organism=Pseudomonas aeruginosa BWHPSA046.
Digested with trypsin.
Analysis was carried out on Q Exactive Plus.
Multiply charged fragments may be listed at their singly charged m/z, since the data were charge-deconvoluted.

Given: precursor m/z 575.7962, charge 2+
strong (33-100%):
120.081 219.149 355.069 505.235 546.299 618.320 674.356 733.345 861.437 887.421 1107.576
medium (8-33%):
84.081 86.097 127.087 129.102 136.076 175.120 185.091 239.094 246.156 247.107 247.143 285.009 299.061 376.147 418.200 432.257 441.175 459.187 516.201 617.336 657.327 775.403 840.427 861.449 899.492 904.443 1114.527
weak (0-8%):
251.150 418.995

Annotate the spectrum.
y1 = 175.120 | y4 = 418.200 | y5 = 505.235 | y6 = 618.320 | y7 = 733.345 | y8 = 904.443 | b2 = 247.143 | y8-NH3 = 887.421 | a2 = 219.149 | Imm-L/I = 86.097 | Imm-F = 120.081

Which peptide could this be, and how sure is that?
FVK(+43.01)DLSGGER
Match probability: 90%
Alternatives: n/a